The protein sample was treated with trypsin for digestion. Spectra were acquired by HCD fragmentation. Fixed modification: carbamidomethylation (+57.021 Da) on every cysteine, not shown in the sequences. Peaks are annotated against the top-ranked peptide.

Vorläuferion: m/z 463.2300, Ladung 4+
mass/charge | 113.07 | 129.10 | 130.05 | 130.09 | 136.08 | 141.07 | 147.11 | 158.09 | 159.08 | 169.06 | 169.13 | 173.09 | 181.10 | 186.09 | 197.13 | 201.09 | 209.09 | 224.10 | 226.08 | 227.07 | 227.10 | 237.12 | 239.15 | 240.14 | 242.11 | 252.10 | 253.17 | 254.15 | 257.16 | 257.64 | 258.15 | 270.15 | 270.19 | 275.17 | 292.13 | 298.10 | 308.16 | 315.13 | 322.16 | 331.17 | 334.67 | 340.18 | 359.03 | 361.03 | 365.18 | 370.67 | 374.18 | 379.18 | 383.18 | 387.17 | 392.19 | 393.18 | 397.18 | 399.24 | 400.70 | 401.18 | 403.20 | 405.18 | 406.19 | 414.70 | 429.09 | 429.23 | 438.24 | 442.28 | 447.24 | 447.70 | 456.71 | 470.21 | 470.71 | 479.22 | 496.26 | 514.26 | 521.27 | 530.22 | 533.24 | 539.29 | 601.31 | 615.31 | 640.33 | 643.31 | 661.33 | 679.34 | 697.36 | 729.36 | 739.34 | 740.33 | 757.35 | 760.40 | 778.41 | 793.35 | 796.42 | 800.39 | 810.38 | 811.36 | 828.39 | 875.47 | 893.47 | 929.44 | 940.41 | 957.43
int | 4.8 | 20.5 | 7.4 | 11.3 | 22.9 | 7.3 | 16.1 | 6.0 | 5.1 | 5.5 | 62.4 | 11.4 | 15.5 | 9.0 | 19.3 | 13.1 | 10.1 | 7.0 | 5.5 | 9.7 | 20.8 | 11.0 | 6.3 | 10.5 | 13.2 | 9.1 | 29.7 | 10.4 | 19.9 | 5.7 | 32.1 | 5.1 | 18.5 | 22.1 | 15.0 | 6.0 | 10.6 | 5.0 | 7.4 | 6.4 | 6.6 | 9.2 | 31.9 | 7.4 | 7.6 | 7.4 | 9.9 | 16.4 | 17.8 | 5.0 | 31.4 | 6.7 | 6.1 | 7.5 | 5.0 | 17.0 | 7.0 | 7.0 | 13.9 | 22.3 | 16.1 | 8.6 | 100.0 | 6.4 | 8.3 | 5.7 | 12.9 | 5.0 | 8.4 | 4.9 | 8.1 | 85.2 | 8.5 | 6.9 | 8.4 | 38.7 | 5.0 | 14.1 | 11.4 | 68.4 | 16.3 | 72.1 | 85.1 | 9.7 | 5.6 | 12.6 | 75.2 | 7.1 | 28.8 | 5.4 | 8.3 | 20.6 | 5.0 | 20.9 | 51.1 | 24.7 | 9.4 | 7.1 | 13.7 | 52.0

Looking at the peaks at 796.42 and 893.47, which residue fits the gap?
It works out to 97.05, which fits proline (P) (residue mass 97.05).

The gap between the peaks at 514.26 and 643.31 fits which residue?
Gap: 129.05 | Match: glutamate (E) | Residue mass: 129.04

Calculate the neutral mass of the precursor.
In daltons, 1848.891, from (m/z − 1.00728) × 4.

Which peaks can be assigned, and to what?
[(438.24, "y3"), (514.26, "b4"), (697.36, "y6"), (757.35, "b6"), (679.34, "y6-H2O"), (643.31, "b5"), (169.13, "PV-CO internal"), (957.43, "b8"), (828.39, "b7"), (539.29, "y4"), (258.15, "y2-NH3"), (253.17, "b2-NH3"), (778.41, "y7-H2O"), (875.47, "y8-H2O"), (136.08, "imm. Y"), (414.70, "b7²⁺"), (275.17, "y2"), (811.36, "b7-NH3"), (227.10, "EP internal"), (800.39, "a7"), (129.10, "y1-H2O"), (257.16, "y2-H2O"), (197.13, "PV internal"), (270.19, "b2"), (401.18, "RED internal"), (379.18, "b6²⁺"), (147.11, "y1"), (292.13, "YQ internal"), (615.31, "a5"), (406.19, "b7-NH3²⁺"), (940.41, "b8-NH3"), (201.09, "AE internal"), (740.33, "b6-NH3"), (173.09, "AE-CO internal"), (640.33, "y5"), (130.09, "y1-NH3"), (254.15, "PVG internal"), (209.09, "EP-H2O internal"), (729.36, "a6"), (893.47, "y8"), (340.18, "y6-H2O²⁺"), (186.09, "NA internal"), (521.27, "y4-H2O"), (470.71, "b8-NH3²⁺"), (447.24, "y8²⁺"), (796.42, "y7"), (496.26, "b4-H2O"), (399.24, "b3"), (322.16, "b5²⁺"), (370.67, "b6-NH3²⁺"), (141.07, "GT-H2O internal"), (929.44, "a8"), (530.22, "REDE internal"), (158.09, "NA-CO internal"), (257.64, "b4²⁺"), (739.34, "b6-H2O"), (159.08, "GT internal"), (270.15, "y4²⁺"), (470.21, "b8-H2O²⁺"), (315.13, "ENA internal"), (810.38, "b7-H2O"), (479.22, "b8²⁺")]

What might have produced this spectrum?
LREDENAEPVGTTYQK
Est. probability: 0.99